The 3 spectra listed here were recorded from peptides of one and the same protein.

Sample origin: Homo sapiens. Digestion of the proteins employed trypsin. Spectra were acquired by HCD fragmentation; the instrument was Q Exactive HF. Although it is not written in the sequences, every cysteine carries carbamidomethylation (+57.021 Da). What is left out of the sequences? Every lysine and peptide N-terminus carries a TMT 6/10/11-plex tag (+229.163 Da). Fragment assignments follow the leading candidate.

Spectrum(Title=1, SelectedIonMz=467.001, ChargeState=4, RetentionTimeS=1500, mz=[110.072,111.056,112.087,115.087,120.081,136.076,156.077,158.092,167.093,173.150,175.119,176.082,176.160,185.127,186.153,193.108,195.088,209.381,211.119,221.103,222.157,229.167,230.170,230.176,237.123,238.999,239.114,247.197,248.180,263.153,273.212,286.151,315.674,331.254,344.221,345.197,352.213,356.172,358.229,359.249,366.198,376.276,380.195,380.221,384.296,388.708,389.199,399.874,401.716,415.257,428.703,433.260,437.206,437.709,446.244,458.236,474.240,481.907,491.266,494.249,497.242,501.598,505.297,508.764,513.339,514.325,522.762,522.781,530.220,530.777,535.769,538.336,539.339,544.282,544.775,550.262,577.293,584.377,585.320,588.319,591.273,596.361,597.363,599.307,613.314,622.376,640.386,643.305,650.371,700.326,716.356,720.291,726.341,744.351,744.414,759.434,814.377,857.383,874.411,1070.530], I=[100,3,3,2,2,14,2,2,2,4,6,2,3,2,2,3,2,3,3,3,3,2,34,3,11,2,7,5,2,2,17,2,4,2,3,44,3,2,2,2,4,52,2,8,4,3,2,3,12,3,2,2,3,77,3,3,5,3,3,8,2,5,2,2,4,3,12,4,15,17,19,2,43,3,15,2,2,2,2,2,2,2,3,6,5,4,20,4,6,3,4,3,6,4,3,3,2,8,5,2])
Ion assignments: y1 376.276, y2 539.339, y3 640.386, b1 345.197, b2 474.240, b3^2 315.674, b4^2 380.195, b5 874.411, b5^2 437.709, b6^2 494.249, b7^2 544.775, b10^3 497.242, y1-NH3 359.249, y3-H2O 622.376, y4-H2O 759.434, y4-H2O^2 380.221, b5-NH3 857.383, b5-H2O^2 428.703, b7-H2O 1070.530, b7-H2O^2 535.769, a2 446.244, int TH-CO 211.119, int TH-H2O 221.103, int TH 239.114, int ER 286.151, int ERED 530.220, Imm-H 110.072, Imm-R-NH3 112.087, Imm-Y 136.076, whole tag 230.170
Peptide: DEREDITHTYK
P(correct): 99%

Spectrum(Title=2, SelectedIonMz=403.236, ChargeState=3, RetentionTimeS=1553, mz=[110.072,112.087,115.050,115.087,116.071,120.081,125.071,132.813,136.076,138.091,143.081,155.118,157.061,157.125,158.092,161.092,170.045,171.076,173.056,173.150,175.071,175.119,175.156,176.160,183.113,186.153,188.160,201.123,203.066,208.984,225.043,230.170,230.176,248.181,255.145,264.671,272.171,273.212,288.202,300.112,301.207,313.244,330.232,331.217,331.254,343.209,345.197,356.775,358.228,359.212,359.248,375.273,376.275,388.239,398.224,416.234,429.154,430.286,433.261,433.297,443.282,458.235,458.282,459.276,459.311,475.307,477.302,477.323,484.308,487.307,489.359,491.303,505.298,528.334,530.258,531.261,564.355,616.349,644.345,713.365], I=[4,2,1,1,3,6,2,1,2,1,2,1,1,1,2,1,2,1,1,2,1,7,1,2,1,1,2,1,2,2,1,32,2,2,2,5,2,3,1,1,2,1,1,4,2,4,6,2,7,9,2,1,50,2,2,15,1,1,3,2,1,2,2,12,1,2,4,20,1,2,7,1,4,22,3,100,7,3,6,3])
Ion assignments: y1 376.275, y2 477.323, y3 564.355, b1 359.212, b2 416.234, b3 531.261, b4 644.345, y1-NH3 359.248, y2-H2O 459.311, b2-H2O 398.224, b5-H2O 713.365, a1 331.217, a2 388.239, a4 616.349, int GD 173.056, int LS-H2O 183.113, int LS 201.123, whole tag 230.170
Peptide: EGDLSTK
P(correct): 99%

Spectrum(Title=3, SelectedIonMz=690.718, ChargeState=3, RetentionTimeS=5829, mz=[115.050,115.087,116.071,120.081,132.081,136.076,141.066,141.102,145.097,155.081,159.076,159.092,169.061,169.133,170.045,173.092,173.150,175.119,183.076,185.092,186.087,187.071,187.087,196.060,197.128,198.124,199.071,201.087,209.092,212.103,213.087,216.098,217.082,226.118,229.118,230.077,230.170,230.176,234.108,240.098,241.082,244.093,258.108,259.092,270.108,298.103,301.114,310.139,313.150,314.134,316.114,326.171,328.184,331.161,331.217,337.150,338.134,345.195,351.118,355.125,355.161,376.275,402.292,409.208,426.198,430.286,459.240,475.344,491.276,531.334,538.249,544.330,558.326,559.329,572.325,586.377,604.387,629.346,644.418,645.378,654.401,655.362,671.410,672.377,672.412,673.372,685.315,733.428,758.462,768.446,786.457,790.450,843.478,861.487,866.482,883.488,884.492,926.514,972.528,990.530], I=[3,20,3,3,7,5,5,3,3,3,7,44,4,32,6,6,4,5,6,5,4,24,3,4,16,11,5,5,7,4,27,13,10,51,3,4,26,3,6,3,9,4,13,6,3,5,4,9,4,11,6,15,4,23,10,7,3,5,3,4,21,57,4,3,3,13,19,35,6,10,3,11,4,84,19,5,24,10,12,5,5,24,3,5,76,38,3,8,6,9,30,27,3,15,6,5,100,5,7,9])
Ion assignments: y1 376.275, y2 475.344, y3 604.387, y4 733.428, y5 790.450, y6 861.487, y7 990.530, b1 331.217, b2 430.286, b3 559.329, b4 672.412, b6 884.492, y3-H2O 586.377, y6-H2O 843.478, y7-H2O 972.528, b4-H2O 654.401, b6-H2O 866.482, a2 402.292, a3 531.334, a4 644.418, int EAG-H2O 240.098, int EAG 258.108, int GEE-H2O 298.103, int PDP 310.139, int GEE 316.114, int IPD 326.171, int PDPV 409.208, int PDPVE 538.249, whole tag 230.170
Peptide: TVEIPDPVEAGEEVK
P(correct): 99%

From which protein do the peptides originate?
Protein-glutamine gamma-glutamyltransferase 2 (TGM2, P21980).

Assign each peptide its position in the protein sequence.
EGDLSTK (381-387), DEREDITHTYK (434-444), TVEIPDPVEAGEEVK (635-649).

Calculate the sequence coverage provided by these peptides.
33/687 residues (5%).